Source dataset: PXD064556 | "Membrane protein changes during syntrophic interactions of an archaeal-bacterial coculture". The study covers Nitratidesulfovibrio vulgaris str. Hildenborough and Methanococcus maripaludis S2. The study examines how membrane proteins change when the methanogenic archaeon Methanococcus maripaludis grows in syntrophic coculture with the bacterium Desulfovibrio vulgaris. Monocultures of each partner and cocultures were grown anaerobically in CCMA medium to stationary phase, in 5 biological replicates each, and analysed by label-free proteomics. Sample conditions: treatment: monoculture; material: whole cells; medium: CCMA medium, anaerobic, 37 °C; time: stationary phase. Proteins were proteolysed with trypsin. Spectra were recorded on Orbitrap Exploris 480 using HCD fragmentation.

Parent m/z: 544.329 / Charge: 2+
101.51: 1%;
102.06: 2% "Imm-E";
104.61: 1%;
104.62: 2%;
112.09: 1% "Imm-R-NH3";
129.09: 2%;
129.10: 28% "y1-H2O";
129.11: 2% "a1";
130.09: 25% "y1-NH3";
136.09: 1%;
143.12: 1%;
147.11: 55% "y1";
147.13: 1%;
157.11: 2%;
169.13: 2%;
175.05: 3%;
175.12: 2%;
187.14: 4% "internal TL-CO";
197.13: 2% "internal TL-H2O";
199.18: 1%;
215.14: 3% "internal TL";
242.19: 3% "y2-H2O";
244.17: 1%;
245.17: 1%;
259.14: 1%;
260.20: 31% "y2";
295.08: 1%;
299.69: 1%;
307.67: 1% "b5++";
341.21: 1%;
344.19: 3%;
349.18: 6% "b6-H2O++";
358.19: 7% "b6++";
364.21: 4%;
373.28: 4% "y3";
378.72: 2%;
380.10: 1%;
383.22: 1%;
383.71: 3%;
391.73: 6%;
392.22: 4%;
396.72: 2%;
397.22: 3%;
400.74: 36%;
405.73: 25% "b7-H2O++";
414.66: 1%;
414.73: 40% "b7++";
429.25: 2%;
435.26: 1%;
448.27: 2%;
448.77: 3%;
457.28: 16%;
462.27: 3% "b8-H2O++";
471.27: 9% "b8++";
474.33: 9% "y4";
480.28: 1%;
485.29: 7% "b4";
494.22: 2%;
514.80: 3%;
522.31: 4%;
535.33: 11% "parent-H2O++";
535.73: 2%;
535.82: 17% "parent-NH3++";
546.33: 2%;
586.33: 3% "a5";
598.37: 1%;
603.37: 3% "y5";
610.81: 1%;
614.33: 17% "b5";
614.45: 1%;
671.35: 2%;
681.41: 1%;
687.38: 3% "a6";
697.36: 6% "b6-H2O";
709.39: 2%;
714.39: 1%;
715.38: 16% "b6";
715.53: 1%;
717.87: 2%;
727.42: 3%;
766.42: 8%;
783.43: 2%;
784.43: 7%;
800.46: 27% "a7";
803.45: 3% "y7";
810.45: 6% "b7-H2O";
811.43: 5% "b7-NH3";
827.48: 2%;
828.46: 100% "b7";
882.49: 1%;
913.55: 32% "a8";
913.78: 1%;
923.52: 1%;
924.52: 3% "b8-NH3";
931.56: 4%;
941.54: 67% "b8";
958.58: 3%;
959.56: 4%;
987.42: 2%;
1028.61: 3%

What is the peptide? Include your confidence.
RKAEETLIK
ID confidence: very high